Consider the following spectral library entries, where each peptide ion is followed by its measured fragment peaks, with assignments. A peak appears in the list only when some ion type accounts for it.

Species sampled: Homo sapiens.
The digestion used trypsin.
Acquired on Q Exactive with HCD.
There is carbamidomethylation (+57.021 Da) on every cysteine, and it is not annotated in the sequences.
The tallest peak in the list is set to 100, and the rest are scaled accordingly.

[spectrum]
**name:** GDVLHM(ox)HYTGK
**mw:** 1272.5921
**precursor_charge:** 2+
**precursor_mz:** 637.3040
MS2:
110.072  65% = immonium H
129.103  82% = y1-H2O
130.087  24% = y1-NH3
136.076  26% = immonium Y
147.113  43% = y1
173.056  8% = b2
186.124  30% = y2-H2O
187.108  18% = y2-NH3
204.134  70% = y2
244.129  20% = a3
251.150  20% = internal LH
272.125  91% = b3
285.102  10% = internal HM(ox)
287.171  8% = y3-H2O
301.130  9% = internal HY
305.182  60% = y3
413.205  35% = y7-CH4SO^2
445.203  28% = y7^2
468.246  24% = y4
469.745  18% = y8-CH4SO^2
485.217  11% = b8^2
494.272  19% = a5
501.746  19% = y8^2
519.282  15% = y9-CH4SO^2
522.268  22% = b5
551.283  12% = y9^2
587.294  10% = y5-H2O
605.306  100% = y5
628.302  13% = precursor-H2O^2
669.303  10% = b6
688.344  45% = y6-CH4SO
742.365  10% = b7-CH4SO
752.339  21% = y6
806.365  9% = b7
825.403  32% = y7-CH4SO
889.403  20% = y7
905.426  10% = b8-CH4SO
938.487  15% = y8-CH4SO
How sure: 99%

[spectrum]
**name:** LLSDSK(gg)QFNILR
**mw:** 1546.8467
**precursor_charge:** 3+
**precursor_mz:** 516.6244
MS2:
101.072  7% = immonium Q
120.081  27% = immonium F
158.093  4% = y1-NH3
173.129  7% = internal LS-CO
175.072  4% = internal SD-CO
175.119  43% = y1
183.113  4% = internal LS-H2O
199.181  100% = a2
200.140  6% = internal NI-CO
201.124  4% = internal LS
203.067  10% = internal SD
227.176  23% = b2
228.135  5% = internal NI
262.119  5% = internal FN
271.177  6% = y2-NH3
288.204  34% = y2
330.178  5% = internal SK(gg)
401.288  17% = y3
458.239  5% = internal SK(gg)Q
498.303  4% = y4-NH3
560.318  7% = y8^2
662.401  46% = y5
773.434  9% = y6-NH3
790.459  45% = y6
How sure: 99%

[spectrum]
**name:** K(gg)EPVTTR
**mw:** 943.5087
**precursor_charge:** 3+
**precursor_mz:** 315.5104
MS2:
102.056  7% = immonium E
112.088  3% = immonium R-NH3
158.093  7% = y1-NH3
169.134  33% = internal PV-CO
175.108  3% = internal TT-CO
175.119  34% = y1
197.129  8% = internal PV
203.103  6% = internal TT
259.140  7% = y2-NH3
276.167  13% = y2
278.167  7% = y5-H2O^2
287.172  29% = y5^2
344.193  4% = a2
354.178  14% = b2-H2O
359.206  3% = y3-H2O
360.188  5% = y3-NH3
372.189  19% = b2
377.215  100% = y3
451.231  6% = b3-H2O
458.273  5% = y4-H2O
469.243  3% = b3
476.284  31% = y4
555.328  4% = y5-H2O
573.337  23% = y5
How sure: 99%